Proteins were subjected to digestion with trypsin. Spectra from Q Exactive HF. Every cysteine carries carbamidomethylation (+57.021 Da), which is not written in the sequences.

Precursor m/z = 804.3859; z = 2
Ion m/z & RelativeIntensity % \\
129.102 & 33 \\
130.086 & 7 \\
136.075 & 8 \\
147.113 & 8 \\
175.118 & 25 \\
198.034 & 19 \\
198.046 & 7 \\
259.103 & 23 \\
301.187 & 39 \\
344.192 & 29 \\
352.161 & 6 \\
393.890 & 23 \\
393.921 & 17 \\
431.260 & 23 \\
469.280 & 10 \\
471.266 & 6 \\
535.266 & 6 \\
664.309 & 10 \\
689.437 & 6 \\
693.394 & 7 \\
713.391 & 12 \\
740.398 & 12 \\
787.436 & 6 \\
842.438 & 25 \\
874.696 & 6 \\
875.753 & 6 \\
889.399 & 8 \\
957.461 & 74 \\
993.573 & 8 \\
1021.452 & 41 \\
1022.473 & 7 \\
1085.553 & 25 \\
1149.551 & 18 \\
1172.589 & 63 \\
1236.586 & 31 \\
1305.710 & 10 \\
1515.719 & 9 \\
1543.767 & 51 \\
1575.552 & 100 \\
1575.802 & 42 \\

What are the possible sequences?
SGGGLSKDEIENM(ox)VR - 99%

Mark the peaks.
- y1+, 175.118
- b4+, 259.103
- y4-CH4SO+, 471.266
- y4+, 535.266
- y5+, 664.309
- y6-CH4SO+, 713.391
- y7-CH4SO+, 842.438
- y7-NH3+, 889.399
- y8-CH4SO+, 957.461
- y8+, 1021.452
- y9-CH4SO+, 1085.553
- y9+, 1149.551
- y10-CH4SO+, 1172.589
- y10+, 1236.586

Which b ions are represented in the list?
b4.

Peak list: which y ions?
y1, y4, y5, y8, y9 and y10.

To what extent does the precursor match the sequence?
The calculated m/z equals 804.3883; accordingly, the error equals -3.0 ppm.

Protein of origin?
Putative heat shock protein 70 (Hsp70) (A0A3Q0KK62), residues 526 to 540.